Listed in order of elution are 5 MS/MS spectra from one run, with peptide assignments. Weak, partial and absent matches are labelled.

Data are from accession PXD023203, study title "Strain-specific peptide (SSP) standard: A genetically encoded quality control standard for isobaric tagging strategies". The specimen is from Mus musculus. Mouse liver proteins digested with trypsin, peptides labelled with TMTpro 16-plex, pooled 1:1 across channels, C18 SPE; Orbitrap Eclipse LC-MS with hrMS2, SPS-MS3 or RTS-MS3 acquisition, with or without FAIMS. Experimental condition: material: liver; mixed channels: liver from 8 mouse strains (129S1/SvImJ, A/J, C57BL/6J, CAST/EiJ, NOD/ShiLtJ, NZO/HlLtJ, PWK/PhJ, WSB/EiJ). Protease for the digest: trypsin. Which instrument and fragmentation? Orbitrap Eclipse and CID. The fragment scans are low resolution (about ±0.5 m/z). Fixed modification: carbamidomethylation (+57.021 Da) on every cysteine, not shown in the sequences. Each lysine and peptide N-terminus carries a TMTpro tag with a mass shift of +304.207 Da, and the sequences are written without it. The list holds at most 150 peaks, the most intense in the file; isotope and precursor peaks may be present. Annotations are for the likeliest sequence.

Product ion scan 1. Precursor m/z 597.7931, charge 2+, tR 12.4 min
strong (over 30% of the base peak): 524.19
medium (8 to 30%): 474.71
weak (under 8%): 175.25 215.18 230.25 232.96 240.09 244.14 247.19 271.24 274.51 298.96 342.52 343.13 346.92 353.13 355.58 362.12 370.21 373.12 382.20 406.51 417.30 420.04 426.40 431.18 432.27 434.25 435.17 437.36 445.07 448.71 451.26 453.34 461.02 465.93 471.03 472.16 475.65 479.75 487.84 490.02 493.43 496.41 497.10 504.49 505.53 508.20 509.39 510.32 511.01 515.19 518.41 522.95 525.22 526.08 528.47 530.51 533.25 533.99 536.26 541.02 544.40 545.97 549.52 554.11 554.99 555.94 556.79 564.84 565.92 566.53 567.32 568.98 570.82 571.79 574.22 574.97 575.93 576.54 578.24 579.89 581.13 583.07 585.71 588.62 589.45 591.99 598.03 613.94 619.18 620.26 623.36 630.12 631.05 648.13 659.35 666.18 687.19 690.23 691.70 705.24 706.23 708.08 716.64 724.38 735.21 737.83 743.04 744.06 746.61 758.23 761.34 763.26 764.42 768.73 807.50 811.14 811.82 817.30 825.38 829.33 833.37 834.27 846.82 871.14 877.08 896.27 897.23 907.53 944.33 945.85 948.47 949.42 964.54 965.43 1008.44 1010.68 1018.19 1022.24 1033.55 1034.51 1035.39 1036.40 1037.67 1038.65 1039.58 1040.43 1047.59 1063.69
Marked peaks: [(505.53, "b2"), (833.37, "b5"), (948.47, "b6"), (474.71, "b6^2+"), (1047.59, "b7"), (834.27, "b5 isotope"), (949.42, "b6 isotope")]
Possible peptides:
* EAAEQDVE [fairly confident]
Calculated mass: 1193.5737 Da; Precursor error: -1.7 ppm; Measured neutral mass: 1193.572 Da

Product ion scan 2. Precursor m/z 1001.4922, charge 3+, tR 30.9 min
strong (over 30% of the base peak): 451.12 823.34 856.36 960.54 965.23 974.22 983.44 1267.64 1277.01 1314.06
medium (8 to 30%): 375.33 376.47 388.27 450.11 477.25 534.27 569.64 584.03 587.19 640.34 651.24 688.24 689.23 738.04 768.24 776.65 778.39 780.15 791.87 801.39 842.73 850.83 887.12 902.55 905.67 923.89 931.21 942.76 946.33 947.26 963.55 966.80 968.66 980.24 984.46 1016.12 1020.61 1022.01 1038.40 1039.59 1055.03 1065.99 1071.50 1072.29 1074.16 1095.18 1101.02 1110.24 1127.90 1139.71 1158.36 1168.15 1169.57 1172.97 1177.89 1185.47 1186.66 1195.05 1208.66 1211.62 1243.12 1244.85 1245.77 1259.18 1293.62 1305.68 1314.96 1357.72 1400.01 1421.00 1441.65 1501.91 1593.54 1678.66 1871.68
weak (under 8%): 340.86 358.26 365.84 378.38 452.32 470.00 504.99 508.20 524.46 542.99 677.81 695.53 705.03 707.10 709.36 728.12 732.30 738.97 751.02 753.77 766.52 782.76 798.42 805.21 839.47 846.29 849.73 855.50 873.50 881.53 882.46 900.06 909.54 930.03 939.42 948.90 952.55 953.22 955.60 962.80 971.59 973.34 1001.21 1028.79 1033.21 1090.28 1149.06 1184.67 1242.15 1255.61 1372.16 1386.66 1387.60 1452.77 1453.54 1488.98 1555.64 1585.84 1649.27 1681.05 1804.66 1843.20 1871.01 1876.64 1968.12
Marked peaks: [(451.12, "y1"), (651.24, "y3"), (766.52, "y4"), (823.34, "y5"), (1038.40, "y7"), (1139.71, "y8"), (1267.64, "y9"), (677.81, "y10^2+"), (909.54, "y15^2+"), (966.80, "y16^2+"), (1074.16, "y19^2+"), (1158.36, "y21^2+"), (1208.66, "y22^2+"), (1314.06, "y24^2+"), (587.19, "b3"), (688.24, "b4"), (856.36, "b6"), (1071.50, "b9"), (1185.47, "b10"), (1357.72, "b12"), (1277.01, "b24^2+"), (768.24, "b5-NH3"), (974.22, "b18-H2O^2+"), (983.44, "b18^2+ or b8-NH3"), (452.32, "y1 isotope"), (1039.59, "y7 isotope"), (1186.66, "b10 isotope")]
Possible peptides:
* APNTPASGANGDGSM[+15.9949]SQTQSGS[+27.9949]TVK [leaning]
* APNTPASGANGDGSM[+15.9949]SQTQSGST[+27.9949]VK [doubtful]
* APNTPASGANGDGSM[+15.9949]SQTQS[+27.9949]GSTVK [doubtful]
The peaks do not settle the modification site.
Measured neutral mass: 3001.455 Da

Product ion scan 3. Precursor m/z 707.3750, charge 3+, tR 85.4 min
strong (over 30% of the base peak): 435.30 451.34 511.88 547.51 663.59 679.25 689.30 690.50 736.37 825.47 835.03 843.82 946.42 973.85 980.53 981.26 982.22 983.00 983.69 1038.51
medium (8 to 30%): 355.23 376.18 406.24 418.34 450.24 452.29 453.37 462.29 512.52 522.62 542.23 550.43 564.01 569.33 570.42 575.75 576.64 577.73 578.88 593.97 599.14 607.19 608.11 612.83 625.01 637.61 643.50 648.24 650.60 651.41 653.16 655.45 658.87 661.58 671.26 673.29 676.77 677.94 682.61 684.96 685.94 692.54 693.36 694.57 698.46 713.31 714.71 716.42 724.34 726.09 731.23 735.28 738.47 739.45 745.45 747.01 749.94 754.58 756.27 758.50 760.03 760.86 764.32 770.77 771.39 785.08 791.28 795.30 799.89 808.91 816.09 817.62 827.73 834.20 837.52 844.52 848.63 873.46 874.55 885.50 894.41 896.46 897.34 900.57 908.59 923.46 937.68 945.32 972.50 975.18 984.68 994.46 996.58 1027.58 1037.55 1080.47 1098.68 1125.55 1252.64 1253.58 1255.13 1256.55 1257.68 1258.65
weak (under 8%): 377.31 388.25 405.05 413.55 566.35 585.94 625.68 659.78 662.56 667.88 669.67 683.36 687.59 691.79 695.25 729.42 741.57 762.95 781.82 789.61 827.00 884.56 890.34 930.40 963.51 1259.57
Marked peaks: [(724.34, "y6"), (825.47, "y7"), (896.46, "y8"), (1027.58, "y9"), (1098.68, "y10"), (663.59, "y12^2+"), (827.00, "y15^2+"), (569.33, "b2"), (795.30, "b4"), (923.46, "b5"), (612.83, "b8^2+"), (848.63, "b13^2+"), (973.85, "b15^2+"), (570.42, "b2 isotope")]
Possible peptides:
* YTPEQVAMATVT[+27.9949]ALHR [doubtful]
Measured neutral mass: 2119.103 Da

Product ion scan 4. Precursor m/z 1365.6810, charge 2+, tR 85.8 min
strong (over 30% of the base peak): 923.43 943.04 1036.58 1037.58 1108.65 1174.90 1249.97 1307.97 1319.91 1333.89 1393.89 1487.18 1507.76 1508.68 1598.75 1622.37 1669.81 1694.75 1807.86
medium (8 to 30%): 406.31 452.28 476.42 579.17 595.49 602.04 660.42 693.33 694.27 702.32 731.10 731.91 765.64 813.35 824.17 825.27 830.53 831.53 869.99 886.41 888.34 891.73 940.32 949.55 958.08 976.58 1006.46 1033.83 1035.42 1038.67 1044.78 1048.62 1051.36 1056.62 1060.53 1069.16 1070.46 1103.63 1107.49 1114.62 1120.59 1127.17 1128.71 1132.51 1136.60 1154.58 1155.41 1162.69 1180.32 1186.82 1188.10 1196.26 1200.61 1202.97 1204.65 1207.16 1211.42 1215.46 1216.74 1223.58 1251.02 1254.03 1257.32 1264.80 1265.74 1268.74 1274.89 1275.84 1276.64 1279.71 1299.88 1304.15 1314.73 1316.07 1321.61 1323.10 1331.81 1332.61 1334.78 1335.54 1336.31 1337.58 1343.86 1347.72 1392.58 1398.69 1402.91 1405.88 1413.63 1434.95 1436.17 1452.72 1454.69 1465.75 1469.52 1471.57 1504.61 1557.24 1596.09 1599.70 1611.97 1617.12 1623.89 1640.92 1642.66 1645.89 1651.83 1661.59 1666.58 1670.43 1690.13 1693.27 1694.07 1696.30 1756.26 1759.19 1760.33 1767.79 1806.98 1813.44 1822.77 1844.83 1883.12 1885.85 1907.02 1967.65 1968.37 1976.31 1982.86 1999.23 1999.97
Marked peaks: none made
Possible peptides: unknown
Measured neutral mass: 2729.347 Da

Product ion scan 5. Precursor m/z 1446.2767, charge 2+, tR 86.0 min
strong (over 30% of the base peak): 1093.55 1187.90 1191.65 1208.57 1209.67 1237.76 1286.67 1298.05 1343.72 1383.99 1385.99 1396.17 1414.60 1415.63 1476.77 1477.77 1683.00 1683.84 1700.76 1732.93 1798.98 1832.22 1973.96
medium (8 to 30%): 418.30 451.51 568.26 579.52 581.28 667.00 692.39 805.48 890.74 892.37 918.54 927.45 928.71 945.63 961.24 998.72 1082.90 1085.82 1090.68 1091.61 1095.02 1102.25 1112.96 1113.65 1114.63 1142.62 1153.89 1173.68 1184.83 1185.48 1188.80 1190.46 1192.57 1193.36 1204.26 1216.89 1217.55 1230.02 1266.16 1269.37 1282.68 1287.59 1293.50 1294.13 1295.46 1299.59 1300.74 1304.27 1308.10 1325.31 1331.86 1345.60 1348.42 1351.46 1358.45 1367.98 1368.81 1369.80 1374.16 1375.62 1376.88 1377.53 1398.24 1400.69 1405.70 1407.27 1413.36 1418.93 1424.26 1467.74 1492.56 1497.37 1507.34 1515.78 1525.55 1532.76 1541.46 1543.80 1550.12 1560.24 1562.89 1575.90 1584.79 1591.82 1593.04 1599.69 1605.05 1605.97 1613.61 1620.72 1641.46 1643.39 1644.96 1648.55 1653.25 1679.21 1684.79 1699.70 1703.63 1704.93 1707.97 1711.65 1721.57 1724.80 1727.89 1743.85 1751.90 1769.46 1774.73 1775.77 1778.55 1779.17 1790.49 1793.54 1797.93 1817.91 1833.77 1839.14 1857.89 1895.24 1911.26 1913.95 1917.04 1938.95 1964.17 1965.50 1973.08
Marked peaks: [(692.39, "y3"), (805.48, "y4"), (918.54, "y5"), (1090.68, "y7"), (1191.65, "y8"), (1476.77, "y11"), (1591.82, "y12"), (927.45, "b6"), (1113.65, "b7"), (1299.59, "b9"), (1414.60, "b10"), (1584.79, "b12"), (1699.70, "b13"), (1857.89, "b15"), (1173.68, "y8-H2O"), (1114.63, "b7 isotope"), (1192.57, "y8 isotope"), (1300.74, "b9 isotope"), (1415.63, "b10 isotope")]
Possible peptides:
* GGFTIFWADDGLDTGDLLLQK at M+1 [fairly confident]
Calculated mass: 2889.5410 Da; Measured neutral mass: 2890.539 Da (M+1 peak)